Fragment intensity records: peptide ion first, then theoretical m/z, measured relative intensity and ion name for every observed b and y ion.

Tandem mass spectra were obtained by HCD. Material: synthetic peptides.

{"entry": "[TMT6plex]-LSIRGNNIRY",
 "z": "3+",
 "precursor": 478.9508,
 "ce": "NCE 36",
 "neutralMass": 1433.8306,
 "m_z": [182.0812, 338.1823, 343.2543, 350.2394, 378.7501, 430.2863, 435.7716, 446.7410, 451.2664, 492.7930, 503.2831, 543.3704, 546.7991, 549.3351, 565.3093, 679.3522, 736.3737, 984.5788],
 "int": [6.0, 6.0, 17.0, 10.0, 1.0, 66.0, 18.0, 2.0, 7.0, 100.0, 2.0, 17.0, 12.0, 22.0, 9.0, 5.0, 25.0, 2.0],
 "ion": ["y_1", "y_2", "b_1", "b_4^2", "b_5^2", "b_2", "b_6^2", "y_7^2", "y_3", "b_7^2", "y_8^2", "b_3", "y_9^2", "b_8^2", "y_4", "y_5", "y_6", "b_7"]}

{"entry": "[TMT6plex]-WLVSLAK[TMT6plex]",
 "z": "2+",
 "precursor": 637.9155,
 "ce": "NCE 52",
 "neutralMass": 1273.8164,
 "m_z": [376.2757, 416.2495, 447.3128, 529.3336, 560.3969, 628.4020, 647.4290, 715.4340, 746.4974, 828.5181, 859.5814],
 "int": [31.0, 100.0, 23.0, 47.0, 6.0, 17.0, 11.0, 10.0, 4.0, 1.0, 1.0],
 "ion": ["y_1", "b_1", "y_2", "b_2", "y_3", "b_3", "y_4", "b_4", "y_5", "b_5", "y_6"]}

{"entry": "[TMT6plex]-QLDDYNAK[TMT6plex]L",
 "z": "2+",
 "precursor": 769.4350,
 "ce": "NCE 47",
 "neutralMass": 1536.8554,
 "m_z": [358.2288, 471.3128, 489.3598, 560.3969, 586.3398, 674.4398, 701.3668, 837.5032, 864.4301, 978.4730, 1049.5101],
 "int": [100.0, 13.0, 21.0, 13.0, 36.0, 6.0, 59.0, 5.0, 8.0, 13.0, 3.0],
 "ion": ["b_1", "b_2", "y_2", "y_3", "b_3", "y_4", "b_4", "y_5", "b_5", "b_6", "b_7"]}

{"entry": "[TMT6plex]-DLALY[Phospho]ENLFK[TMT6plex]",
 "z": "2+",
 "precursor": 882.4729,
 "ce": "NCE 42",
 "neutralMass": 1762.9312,
 "m_z": [345.1971, 376.2757, 458.2812, 523.3442, 529.3184, 636.4282, 642.4024, 750.4711, 879.5137, 885.4321, 1014.4747, 1122.5433, 1128.5176, 1241.6017, 1306.6646, 1388.6700, 1419.7487],
 "int": [100.0, 45.0, 49.0, 27.0, 68.0, 12.0, 34.0, 9.0, 6.0, 9.0, 6.0, 2.0, 9.0, 2.0, 1.0, 1.0, 1.0],
 "ion": ["b_1", "y_1", "b_2", "y_2", "b_3", "y_3", "b_4", "y_4", "y_5", "b_5", "b_6", "y_6", "b_7", "b_8", "y_8", "b_9", "y_9"]}